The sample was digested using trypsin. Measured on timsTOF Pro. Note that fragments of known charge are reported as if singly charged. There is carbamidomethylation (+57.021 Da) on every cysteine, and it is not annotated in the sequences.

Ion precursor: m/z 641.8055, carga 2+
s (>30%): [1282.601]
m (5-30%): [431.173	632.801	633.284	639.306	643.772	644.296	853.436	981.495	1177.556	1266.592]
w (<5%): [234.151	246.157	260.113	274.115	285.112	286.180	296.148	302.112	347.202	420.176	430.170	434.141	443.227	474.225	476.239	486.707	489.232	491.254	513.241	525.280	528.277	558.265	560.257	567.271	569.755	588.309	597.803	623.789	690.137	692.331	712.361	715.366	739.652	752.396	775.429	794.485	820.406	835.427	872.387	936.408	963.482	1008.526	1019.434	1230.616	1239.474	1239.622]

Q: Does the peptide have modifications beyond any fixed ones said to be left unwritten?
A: Yes (hydroxyisobutyrylation on K4).

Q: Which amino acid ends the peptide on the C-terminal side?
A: R, arginine.

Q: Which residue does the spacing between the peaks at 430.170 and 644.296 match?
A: Gap 214.126: lysine (K) with hydroxyisobutyrylation, residue mass 214.132.

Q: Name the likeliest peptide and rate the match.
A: DWQK(hib)YETAR
Estimated confidence: fairly high, 90%

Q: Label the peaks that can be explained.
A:
1282.601  precursor
981.495  y7
639.306  y5
853.436  y6
644.296  b4
633.284  precursor-NH3++
632.801  precursor-H2O++
963.482  y7-H2O
430.170  b3
347.202  y3
302.112  b2
491.254  y7++
476.239  y4
835.427  y6-H2O
246.157  y2
936.408  b6
1019.434  b7-H2O
274.115  a2

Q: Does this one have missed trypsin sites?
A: No site was missed.

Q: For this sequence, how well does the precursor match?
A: By calculation the m/z is 641.8068, which means an error of -2.0 ppm.

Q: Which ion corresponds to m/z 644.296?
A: mz=644.296; ion=b4; description=the first 4 residues (DWQK), charge 1+